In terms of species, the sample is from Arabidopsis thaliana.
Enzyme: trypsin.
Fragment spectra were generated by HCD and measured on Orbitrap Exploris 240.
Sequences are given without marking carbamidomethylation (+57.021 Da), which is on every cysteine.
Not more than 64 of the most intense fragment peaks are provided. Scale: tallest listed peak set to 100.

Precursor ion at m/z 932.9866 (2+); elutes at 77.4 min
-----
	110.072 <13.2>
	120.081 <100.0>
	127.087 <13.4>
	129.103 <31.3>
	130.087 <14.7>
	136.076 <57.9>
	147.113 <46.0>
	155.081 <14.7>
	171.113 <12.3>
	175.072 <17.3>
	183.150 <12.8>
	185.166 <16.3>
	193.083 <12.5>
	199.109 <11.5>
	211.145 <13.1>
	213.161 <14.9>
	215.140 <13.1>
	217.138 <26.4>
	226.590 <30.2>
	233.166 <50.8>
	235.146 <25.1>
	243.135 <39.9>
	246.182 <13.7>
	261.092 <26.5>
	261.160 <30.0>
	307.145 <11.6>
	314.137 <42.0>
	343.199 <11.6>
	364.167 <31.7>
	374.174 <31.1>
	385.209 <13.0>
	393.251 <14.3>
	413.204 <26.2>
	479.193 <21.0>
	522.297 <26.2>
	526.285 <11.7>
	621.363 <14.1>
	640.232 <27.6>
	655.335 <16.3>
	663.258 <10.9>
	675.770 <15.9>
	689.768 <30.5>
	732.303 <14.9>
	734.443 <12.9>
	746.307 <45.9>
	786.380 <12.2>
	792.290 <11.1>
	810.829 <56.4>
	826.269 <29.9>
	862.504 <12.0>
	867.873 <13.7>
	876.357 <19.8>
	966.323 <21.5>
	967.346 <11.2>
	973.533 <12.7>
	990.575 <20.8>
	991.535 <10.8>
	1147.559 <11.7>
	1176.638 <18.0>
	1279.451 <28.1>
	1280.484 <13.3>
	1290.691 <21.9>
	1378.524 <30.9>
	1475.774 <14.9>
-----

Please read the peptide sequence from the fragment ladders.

From precursor m/z 932.9866 and charge 2+, the neutral mass comes to 1863.959 Da.

y series from the C-terminal end, starting value H2O + H+ (19.018):
y1 147.113: +128.095 = K
y2 246.182: +99.069 = V
y3 393.251: +147.069 = F
y4 522.297: +129.046 = E
y5 621.363: +99.066 = V
y6 734.443: +113.080 = L/I
y7 862.504: +128.061 = Q
y8 990.575: +128.071 = Q
y9 1176.638: +186.063 = W
y10 1290.691: +114.053 = N
y12 1475.774: +185.083 = perhaps A + N, or G + Q (order unknown)
The whole peptide (MH+) lies 389.19 above the last y ion, matching residues left unassigned

The steps fix <gap 389.19><gap 185.083>NWQQLVEFVK, where a mass stands for residues that they leave open. I and L are not distinguished.

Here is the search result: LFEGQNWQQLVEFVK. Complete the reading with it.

- LFE: calculated 389.195, observed 389.19
- GQ: calculated 185.080, observed 185.083
The whole peptide comes to 1863.952 Da, against 1863.959 measured.

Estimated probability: 0.99
Peaks accounted for: 120.08: imm. F, 233.17: a2, 147.11: y1, 129.10: y1-H2O, 261.16: b2, 522.30: y4, 1290.69: y10, 990.58: y8, 1176.64: y9, 1475.77: y12, 130.09: y1-NH3, 393.25: y3, 621.36: y5, 246.18: y2, 734.44: y6, 973.53: y8-NH3, 862.50: y7